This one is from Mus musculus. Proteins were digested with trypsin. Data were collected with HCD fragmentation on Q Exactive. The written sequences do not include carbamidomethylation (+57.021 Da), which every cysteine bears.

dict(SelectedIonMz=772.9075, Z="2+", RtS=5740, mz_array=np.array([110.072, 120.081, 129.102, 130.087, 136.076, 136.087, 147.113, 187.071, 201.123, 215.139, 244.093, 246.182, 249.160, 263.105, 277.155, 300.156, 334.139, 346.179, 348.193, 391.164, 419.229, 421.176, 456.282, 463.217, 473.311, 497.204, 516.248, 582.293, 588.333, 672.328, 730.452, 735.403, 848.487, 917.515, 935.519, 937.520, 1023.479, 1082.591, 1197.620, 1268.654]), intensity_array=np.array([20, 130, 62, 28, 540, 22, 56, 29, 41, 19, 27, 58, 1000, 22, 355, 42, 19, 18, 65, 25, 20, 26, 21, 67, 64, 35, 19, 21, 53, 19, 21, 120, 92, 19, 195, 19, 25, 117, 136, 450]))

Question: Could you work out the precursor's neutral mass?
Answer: The m/z less the proton mass (1.00728), all multiplied by 2, is 1543.800 Da.

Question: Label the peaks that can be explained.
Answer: 147.113 [y1 +K], 246.182 [y2 +V], 473.311 [y4 +QV], 588.333 [y5 +D], 735.403 [y6 +F], 848.487 [y7 +L], 935.519 [y8 +S], 1082.591 [y9 +F], 1197.620 [y10 +D], 1268.654 [y11 +A], 277.155 [b2 +YI], 348.193 [b3 +A], 463.217 [b4 +D], 129.102 [y1-18], 130.087 [y1-17], 456.282 [y4-17], 917.515 [y8-18], 249.160 [a2], 187.071 [internal-AD], 201.123 [internal-SL], 244.093 [internal-DQ], 263.105 [internal-DF], 300.156 [internal-IAD], 334.139 [internal-ADF], 391.164 [internal-FDQ], 421.176 [internal-ADFS], 120.081 [imm F], 136.076 [imm Y]

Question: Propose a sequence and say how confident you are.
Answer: YIADFSLFDQVVK
Match probability: 0.99
Also possible: none found

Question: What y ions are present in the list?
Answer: y1, y2, y4, y5, y6, y7, y8, y9, y10 and y11.

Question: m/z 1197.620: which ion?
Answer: The signal at m/z 1197.620 corresponds to y10, namely the last 10 residues (DFSLFDQVVK), charge 1+.